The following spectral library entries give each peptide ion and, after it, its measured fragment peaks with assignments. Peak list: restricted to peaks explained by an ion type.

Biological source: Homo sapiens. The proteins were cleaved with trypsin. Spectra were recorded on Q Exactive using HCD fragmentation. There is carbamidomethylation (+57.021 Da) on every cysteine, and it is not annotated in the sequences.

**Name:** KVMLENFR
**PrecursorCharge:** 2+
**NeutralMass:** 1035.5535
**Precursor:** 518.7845
m/z intensità assegnazione
72.081 117 imm(V)
84.081 672 imm(K-NH3)
86.097 190 imm(L/I)
101.108 96 a1
102.055 18 imm(E)
104.053 35 imm(M)
112.087 21 imm(R-NH3)
120.081 22 imm(F)
175.119 70 y1
200.175 31 a2
210.160 47 b2-H2O
211.144 64 b2-NH3
228.170 124 b2
322.185 13 y2
341.198 26 b3-H2O
436.229 68 y3
444.300 13 a4
472.293 14 b4
509.781 18 prec-H2O++
510.271 148 prec-NH3++
565.273 147 y4
678.355 259 y5
809.396 1000 y6
908.464 458 y7
Estimated probability: 0.99